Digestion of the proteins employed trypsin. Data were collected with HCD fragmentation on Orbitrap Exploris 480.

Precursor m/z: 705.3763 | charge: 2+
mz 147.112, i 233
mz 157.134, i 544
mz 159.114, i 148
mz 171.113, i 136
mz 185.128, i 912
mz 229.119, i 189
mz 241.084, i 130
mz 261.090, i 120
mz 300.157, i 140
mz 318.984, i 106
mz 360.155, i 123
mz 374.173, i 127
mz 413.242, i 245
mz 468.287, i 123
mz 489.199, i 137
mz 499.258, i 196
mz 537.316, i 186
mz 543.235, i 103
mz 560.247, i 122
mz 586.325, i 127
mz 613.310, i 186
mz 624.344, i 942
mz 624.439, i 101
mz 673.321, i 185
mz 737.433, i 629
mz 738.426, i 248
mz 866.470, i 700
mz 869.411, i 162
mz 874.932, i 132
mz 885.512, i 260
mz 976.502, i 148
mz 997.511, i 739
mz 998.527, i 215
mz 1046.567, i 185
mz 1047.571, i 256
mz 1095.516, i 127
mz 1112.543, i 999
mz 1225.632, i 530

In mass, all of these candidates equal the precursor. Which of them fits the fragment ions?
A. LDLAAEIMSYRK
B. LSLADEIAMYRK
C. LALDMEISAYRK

LALDMEISAYRK (C).

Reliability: high
Fragment assignments: 1112.543 y9, 624.344 y5, 185.128 b2, 997.511 y8, 866.470 y7, 737.433 y6, 157.134 a2, 1225.632 y10, 413.242 b4, 147.112 y1, 499.258 y8(2+), 229.119 int LD, 537.316 y4, 613.310 y10(2+), 673.321 b6, 300.157 int ALD, 489.199 int LDME, 1095.516 y9-17, 374.173 int MEI, 360.155 int LDM, 261.090 int ME